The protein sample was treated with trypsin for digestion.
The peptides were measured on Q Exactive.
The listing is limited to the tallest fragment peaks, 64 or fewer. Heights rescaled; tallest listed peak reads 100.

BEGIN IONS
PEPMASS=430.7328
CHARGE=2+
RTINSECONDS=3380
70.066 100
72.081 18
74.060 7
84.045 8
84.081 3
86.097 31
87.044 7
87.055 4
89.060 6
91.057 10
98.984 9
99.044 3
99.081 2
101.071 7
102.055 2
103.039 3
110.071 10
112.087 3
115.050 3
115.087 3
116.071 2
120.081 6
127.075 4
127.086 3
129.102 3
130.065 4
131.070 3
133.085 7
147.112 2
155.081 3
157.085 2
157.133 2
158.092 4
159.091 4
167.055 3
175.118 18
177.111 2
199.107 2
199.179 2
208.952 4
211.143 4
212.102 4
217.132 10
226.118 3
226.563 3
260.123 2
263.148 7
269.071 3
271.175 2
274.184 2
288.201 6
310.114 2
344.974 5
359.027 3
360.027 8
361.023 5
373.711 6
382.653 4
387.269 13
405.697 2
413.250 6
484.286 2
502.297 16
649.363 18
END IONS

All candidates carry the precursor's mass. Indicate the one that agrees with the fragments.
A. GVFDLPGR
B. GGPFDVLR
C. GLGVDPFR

B fits best. Number of matched b and y ions: 1 for A, 8 for B and 1 for C.

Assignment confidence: 0.99
Fragment ions: y1 (175.118), y2 (288.201), y3 (387.269), y4 (502.297), y5 (649.363), y6(2+) (373.711), b2 (115.050), b3 (212.102), y1-NH3 (158.092), y2-NH3 (271.175), y4-H2O (484.286), a2 (87.055), int GP-CO (127.086), int GP (155.081), imm(P) (70.066), imm(V) (72.081), imm(L/I) (86.097), imm(R-NH3) (112.087), imm(F) (120.081)